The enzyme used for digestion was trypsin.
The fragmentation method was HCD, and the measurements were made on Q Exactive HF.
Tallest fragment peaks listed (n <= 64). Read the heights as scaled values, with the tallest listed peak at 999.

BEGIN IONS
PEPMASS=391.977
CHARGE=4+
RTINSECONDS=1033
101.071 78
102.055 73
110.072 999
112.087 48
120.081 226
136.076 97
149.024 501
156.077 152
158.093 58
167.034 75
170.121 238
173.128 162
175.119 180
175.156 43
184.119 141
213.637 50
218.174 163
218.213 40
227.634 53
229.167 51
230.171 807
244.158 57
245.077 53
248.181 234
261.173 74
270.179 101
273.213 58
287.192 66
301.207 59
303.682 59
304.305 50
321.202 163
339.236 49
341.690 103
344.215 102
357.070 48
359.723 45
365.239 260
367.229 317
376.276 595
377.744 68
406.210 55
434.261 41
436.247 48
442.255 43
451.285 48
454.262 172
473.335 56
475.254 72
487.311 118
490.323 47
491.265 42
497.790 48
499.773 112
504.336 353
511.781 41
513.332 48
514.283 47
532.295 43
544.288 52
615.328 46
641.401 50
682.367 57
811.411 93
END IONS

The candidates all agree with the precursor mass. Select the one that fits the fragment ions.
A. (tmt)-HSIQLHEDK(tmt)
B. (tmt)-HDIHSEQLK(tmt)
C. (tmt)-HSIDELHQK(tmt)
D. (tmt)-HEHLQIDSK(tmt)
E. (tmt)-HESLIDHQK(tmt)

Option C: (tmt)-HSIDELHQK(tmt). How many b and y ions match? 6 for A, 3 for B, 15 for C, 3 for D and 6 for E.

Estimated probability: 0.99
Assignments: 110.07 Imm-H | 230.17 whole tag | 376.28 y1 | 504.34 y2 | 367.23 b1 | 454.26 b2 | 321.20 y3++ | 184.12 b1++ | 487.31 y2-NH3 | 499.77 y6++ | 341.69 b4++ | 811.41 b5 | 101.07 Imm-Q | 102.06 Imm-E | 377.74 y4++ | 244.16 y2-NH3++ | 682.37 b4 | 406.21 b5++ | 245.08 int. DE | 227.63 b2++ | 641.40 y3 | 339.24 a1 | 436.25 b2-H2O | 442.26 y5++ | 491.27 y6-NH3++